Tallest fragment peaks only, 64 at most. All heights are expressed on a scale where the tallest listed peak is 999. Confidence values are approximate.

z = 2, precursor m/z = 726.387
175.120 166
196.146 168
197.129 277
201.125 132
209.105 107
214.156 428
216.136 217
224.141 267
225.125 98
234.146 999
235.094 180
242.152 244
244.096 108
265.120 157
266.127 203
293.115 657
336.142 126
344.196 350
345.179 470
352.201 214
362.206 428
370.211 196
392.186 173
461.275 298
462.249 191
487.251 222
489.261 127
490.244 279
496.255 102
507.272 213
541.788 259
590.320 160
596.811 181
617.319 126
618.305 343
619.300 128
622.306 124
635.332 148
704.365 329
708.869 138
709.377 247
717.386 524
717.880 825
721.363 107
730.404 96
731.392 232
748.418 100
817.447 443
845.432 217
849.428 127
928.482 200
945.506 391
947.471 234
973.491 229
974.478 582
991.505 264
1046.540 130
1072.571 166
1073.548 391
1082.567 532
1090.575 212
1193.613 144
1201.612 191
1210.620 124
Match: QLQHQLNEVQSK
Chance of being right: 99%
Not ruled out: -
Modifications: none
Monoisotopic mass: 1450.7528 Da
Intensity explained: 77%
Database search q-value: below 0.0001
Residues whose order the peaks leave open: Q1-L2, S11-K12
Fragment assignments:
214.156	a2
216.136	y2-H2O
224.141	b2-H2O
225.125	b2-NH3
234.146	y2
242.152	b2
244.096	int NE
266.127	int QH
344.196	y3-H2O
345.179	y3-NH3
352.201	b3-H2O
362.206	y3
370.211	b3
461.275	y4
487.251	b8-H2O^2
489.261	b4-H2O
490.244	b4-NH3
496.255	b8^2
507.272	b4
541.788	y9^2
590.320	y5
596.811	y10-H2O^2
617.319	b5-H2O
618.305	b5-NH3
635.332	b5
704.365	y6
717.386	precursor-H2O^2
717.880	precursor-NH3^2
730.404	b6-H2O
731.392	b6-NH3
748.418	b6
817.447	y7
845.432	b7-NH3
928.482	y8-NH3
945.506	y8
973.491	b8-H2O
974.478	b8-NH3
991.505	b8
1072.571	b9-H2O
1073.548	b9-NH3
1082.567	y9
1090.575	b9
1201.612	b10-NH3
1210.620	y10

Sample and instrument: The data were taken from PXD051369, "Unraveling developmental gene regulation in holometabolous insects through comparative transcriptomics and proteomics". Species of origin: Bombyx mori. Sample details: material: whole animal; time: egg, freshly laid (white); stage: egg. Proteolytic enzyme: trypsin. Setup: Orbitrap Exploris 480, HCD.